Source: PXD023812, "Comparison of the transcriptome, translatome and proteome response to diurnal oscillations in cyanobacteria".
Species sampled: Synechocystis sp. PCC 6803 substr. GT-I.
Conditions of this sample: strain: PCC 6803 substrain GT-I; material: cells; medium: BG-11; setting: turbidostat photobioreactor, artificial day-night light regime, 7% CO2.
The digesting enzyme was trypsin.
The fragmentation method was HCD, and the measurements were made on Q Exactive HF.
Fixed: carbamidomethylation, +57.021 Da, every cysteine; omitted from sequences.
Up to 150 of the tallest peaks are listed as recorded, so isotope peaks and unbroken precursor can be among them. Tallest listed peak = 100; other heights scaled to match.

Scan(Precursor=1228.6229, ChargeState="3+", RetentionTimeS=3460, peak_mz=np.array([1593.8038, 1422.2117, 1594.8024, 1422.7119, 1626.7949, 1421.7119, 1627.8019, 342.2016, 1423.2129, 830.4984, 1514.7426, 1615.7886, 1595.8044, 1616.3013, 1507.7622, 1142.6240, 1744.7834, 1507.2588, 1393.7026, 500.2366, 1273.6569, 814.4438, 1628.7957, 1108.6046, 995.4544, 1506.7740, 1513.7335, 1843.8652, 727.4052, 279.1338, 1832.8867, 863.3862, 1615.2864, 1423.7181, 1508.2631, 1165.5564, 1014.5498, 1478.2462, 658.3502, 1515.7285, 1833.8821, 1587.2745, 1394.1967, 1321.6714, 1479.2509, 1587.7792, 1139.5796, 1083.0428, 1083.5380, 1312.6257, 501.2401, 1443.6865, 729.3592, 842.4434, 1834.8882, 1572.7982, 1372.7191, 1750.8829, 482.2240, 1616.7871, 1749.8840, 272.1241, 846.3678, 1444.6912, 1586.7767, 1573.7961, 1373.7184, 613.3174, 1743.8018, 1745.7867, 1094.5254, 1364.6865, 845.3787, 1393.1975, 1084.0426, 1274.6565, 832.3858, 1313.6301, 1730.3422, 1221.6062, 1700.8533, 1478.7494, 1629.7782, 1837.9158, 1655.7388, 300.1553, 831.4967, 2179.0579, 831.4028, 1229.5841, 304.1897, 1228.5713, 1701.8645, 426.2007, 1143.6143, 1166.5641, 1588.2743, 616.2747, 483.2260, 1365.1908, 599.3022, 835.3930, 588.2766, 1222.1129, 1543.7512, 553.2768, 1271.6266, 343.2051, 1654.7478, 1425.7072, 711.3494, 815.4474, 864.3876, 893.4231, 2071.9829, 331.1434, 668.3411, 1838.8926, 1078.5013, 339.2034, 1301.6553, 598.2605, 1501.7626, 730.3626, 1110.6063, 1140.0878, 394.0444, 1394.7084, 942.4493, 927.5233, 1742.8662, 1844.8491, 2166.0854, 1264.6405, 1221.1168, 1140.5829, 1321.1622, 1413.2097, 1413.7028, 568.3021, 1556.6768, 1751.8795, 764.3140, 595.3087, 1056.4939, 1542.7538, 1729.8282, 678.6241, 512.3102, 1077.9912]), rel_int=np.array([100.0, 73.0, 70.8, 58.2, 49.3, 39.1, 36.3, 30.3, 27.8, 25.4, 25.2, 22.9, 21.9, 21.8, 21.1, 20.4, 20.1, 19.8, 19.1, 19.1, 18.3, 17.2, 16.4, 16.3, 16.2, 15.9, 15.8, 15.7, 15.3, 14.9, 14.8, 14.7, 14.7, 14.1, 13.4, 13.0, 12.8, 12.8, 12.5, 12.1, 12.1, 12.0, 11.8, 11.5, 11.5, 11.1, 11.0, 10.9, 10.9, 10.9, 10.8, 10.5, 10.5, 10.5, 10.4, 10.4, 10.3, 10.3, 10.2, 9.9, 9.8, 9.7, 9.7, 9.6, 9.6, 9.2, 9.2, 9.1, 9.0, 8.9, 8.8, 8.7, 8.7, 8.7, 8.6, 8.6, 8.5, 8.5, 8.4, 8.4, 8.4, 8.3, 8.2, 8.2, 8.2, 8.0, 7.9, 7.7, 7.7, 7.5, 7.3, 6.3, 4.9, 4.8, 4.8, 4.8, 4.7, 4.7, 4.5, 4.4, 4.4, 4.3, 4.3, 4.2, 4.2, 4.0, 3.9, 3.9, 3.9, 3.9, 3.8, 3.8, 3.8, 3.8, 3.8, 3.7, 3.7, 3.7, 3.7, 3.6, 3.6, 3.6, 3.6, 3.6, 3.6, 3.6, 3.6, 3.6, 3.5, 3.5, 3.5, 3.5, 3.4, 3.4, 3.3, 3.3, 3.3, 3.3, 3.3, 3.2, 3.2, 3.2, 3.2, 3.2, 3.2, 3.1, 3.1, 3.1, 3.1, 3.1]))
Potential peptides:
1. ILDLGCGIGGSSLYLAQQHQAEVMGASLSPVQVER, 0.99
Chemical formula: C158H259N45O52S2 | Theoretical neutral mass: 3682.8447 Da | Precursor error: +0.6 ppm | Share of listed intensity explained: 41% | Backbone bonds with an ion: 23 of 34 | Species: Synechocystis sp. | Order not shown by the fragments: I1-D3, S12-L13, A16-Q18, G25-A26, P30-R35
Peak annotations: 1422.2117 [y27(2+) 13C] | 1422.7119 [y27(2+) 13C2] | 1421.7119 [y27(2+)] | 342.2016 [b3] | 1423.2129 [y27(2+) 13C3] | 1615.7886 [y31(2+) 13C] | 1616.3013 [y31(2+) 13C2] | 1142.6240 [y11] | 1393.7026 [y26(2+) 13C] | 1273.6569 [y12] | 814.4438 [y7] | 1506.7740 [y29(2+)] | 727.4052 [y6] | 1615.2864 [y31(2+)] | 1014.5498 [y9] | 1478.2462 [y28(2+)] | 1587.2745 [y30(2+) 13C] | 1394.1967 [y26(2+) 13C2] | 1479.2509 [y28(2+) 13C2] | 1587.7792 [y30(2+) 13C2] | 1139.5796 [y21(2+)] | 1083.0428 [y20(2+)] | 1083.5380 [y20(2+) 13C] | 729.3592 [b7] | 842.4434 [b8] | 1572.7982 [y15] | 1372.7191 [y13] | 1586.7767 [y30(2+)] | 1573.7961 [y15 13C] | 1373.7184 [y13 13C] | 1364.6865 [y25(2+)] | 1393.1975 [y26(2+)] | 1084.0426 [y20(2+) 13C2] | 1274.6565 [y12 13C] | 1700.8533 [y16] | 1478.7494 [y28(2+) 13C] | 1837.9158 [y17] | 300.1553 [internal AEV] | 1701.8645 [y16 13C] | 1588.2743 [y30(2+) 13C3] | 1365.1908 [y25(2+) 13C] | 1271.6266 [b24(2+)] | 343.2051 [b3 13C] | 711.3494 [b7-H2O] | 815.4474 [y7 13C] | 331.1434 [internal LGC] | 1501.7626 [y14] | 730.3626 [b7 13C] | 1140.0878 [y21(2+) 13C] | 1394.7084 [y26(2+) 13C3] | 927.5233 [y8] | 2166.0854 [b21-NH3] | 1221.1168 [y22(2+)] | 1140.5829 [y21(2+) 13C2] | 1321.1622 [y24(2+)] | 1413.2097 [y27-NH3(2+)] | 1413.7028 [y27-NH3(2+) 13C] | 512.3102 [b5]